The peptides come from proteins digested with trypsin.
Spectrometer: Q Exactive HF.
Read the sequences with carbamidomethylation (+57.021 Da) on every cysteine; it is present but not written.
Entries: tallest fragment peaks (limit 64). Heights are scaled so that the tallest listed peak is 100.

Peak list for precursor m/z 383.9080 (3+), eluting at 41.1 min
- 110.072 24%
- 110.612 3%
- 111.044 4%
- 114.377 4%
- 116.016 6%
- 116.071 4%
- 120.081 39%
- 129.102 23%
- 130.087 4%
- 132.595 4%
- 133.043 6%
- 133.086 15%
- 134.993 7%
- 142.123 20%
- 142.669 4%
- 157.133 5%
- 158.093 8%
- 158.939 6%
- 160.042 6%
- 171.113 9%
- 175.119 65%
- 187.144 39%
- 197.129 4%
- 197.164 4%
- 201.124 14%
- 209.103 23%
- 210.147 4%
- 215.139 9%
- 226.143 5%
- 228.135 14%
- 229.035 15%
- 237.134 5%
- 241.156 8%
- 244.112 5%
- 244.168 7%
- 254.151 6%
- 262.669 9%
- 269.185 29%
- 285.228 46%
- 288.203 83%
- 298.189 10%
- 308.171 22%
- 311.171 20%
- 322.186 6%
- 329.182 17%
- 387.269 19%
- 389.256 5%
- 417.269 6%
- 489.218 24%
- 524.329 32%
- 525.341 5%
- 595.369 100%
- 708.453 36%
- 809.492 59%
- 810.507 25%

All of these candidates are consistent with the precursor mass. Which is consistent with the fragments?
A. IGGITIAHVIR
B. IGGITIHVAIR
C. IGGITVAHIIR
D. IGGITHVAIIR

A, namely IGGITIAHVIR. Matched b and y fragment ions: 11 for A, 8 for B, 6 for C and 6 for D.

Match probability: 99%
Annotation: 595.369 y5; 288.203 y2; 175.119 y1; 809.492 y7; 187.144 int. IT-CO; 708.453 y6; 524.329 y4; 110.072 Imm-H; 209.103 int. AH; 308.171 int. AHV; 387.269 y3; 329.182 int. GGIT; 228.135 b3; 298.189 y5^2+; 215.139 int. IT; 262.669 y4^2+; 171.113 b2; 158.093 y1-NH3; 322.186 int. IAH; 254.151 y4-NH3^2+; 237.134 int. HV; 197.129 int. IT-H2O